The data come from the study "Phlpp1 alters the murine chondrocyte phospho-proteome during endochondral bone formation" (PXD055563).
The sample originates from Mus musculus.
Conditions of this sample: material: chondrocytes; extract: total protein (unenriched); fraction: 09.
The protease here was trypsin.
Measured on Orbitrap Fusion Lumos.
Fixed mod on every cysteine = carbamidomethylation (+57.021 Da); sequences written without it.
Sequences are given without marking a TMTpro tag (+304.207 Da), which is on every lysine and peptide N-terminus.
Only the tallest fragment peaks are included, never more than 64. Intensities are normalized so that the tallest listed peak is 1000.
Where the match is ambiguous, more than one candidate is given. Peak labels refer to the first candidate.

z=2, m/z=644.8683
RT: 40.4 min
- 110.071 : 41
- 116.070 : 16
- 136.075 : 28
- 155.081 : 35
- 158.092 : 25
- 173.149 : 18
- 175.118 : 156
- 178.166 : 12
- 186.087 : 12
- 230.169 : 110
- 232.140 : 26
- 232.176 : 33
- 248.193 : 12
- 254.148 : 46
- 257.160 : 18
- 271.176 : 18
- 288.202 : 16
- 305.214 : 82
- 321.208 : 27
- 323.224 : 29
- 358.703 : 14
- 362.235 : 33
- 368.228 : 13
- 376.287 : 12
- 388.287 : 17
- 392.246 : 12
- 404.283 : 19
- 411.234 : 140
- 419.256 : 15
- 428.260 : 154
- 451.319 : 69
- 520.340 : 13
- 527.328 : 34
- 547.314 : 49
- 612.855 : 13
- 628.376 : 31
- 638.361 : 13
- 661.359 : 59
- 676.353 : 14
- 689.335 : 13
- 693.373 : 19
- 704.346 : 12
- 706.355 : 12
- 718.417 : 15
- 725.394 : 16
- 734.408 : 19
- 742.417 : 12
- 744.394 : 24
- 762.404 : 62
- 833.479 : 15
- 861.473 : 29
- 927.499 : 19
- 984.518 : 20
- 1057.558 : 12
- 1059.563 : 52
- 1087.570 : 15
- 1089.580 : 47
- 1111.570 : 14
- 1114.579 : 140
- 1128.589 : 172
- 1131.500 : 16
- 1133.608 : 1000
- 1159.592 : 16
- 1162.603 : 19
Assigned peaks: 175.118 (y1), 428.260 (y4), 411.234 (y4-NH3), 305.214 (cleaved tag), 762.404 (b5), 661.359 (b4), 547.314 (b3), 254.148 (int VPG), 527.328 (y5), 362.235 (b1), 628.376 (y6), 861.473 (b6), 158.092 (y1-NH3), 744.394 (b5-H2O), 734.408 (a5), 927.499 (y9), 257.160 (y2-NH3), 725.394 (y7-NH3), 833.479 (a6), 419.256 (b2), 742.417 (y7)
Top hit: GGQNTVPGVR 0.99
Modified residues: only the fixed ones
Formula: C48[13C]7H94N16[15N]2O17
Intensity explained: 32%
Source protein: Hyaluronan and proteoglycan link protein 1 (Hapln1, Q9QUP5)
Observed mass: 1287.722 Da
Cleavage: one end was not made by the enzyme
Stretches of unproven order: P7-V9